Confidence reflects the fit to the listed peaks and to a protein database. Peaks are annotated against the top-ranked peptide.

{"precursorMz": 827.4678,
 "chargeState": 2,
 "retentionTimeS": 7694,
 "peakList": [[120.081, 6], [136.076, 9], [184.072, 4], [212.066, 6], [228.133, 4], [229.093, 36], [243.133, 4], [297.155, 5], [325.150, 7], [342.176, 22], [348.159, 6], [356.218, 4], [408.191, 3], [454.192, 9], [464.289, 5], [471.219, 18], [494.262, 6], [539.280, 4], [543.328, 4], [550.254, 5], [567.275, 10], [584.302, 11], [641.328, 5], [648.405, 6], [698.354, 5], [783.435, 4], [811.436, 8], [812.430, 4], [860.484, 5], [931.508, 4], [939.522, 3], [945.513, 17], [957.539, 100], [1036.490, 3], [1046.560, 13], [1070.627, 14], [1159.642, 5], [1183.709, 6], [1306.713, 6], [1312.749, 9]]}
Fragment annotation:
464.289 y4
648.405 y6
860.484 y8
957.539 y9
1070.627 y10
1183.709 y11
1312.749 y12
229.093 b2
342.176 b3
471.219 b4
584.302 b5
939.522 y9-H2O
212.066 b2-NH3
325.150 b3-NH3
454.192 b4-NH3
567.275 b5-NH3
228.133 internal NI
243.133 internal IE
356.218 internal IEL
494.262 internal PPDAL
641.328 internal PPDALF
120.081 imm F
Possible identities:
1. NNIELLPPDALFGIK (0.99)
Modified residues: none
Precursor mass error: +4.4 ppm
Share of listed intensity explained: 73%
Cleavages seen: 8 of 14
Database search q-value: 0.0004
Observed mass: 1652.921 Da
Specificity: one end was not made by the enzyme

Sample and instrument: enzyme=trypsin. Fragmentation was done with HCD.